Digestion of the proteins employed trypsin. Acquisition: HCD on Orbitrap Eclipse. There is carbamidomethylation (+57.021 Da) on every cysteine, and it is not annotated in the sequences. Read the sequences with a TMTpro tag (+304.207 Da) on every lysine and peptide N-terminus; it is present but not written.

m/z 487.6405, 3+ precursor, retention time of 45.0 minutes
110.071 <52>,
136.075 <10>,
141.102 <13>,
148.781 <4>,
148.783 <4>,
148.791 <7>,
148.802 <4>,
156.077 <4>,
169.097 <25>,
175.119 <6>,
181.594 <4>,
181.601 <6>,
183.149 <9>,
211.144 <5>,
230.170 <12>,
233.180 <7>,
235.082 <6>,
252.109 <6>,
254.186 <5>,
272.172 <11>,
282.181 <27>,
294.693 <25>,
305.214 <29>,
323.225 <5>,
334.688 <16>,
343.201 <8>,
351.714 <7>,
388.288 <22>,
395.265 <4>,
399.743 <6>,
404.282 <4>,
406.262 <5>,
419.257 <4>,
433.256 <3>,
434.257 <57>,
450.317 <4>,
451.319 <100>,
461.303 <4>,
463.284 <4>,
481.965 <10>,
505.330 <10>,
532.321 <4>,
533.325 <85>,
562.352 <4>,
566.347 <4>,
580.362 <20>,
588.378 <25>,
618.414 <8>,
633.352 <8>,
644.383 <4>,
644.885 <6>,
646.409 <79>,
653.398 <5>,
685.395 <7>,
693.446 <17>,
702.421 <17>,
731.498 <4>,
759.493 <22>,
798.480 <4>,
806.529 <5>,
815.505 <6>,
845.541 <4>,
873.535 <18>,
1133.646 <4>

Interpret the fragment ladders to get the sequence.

The 3+ precursor at m/z 487.6405 corresponds to a neutral mass of 1459.900 Da.

y fragments, read from the C-terminus, starting with one water and one proton (19.018):
y1 451.319: +432.301 = K(+304.21)
y2 588.378: +137.059 = H
y3 702.421: +114.043 = N
y4 815.505: +113.084 = L/I
From the final y ion to the whole peptide (MH+): 645.40 = unidentified residues

The b ladder begins at 1.007 (a proton) and is read from the N-terminus:
b1 434.257: +433.250 = E with the terminal +304.21
b2 533.325: +99.068 = V
b3 646.409: +113.084 = L/I
b4 759.493: +113.084 = L/I
b5 873.535: +114.042 = N
Last b ion to MH+ minus water: 569.36 = maybe H + K(+304.21); order not shown

Match: EVLLNHK, calculated mass 1459.901 Da. The mass differences alone cannot distinguish L from I.

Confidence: near certain
Annotated peaks: y1 at 451.319; y2 at 588.378; y2++ at 294.693; y3 at 702.421; y3++ at 351.714; y4 at 815.505; b1 at 434.257; b2 at 533.325; b3 at 646.409; b4 at 759.493; b5 at 873.535; y3-NH3 at 685.395; y3-NH3++ at 343.201; y4-NH3 at 798.480; y4-NH3++ at 399.743; a1 at 406.262; a2 at 505.330; a3 at 618.414; a4 at 731.498; a5 at 845.541; p-NH3+++ at 481.965; NH internal at 252.109; immonium H at 110.071; whole tag at 305.214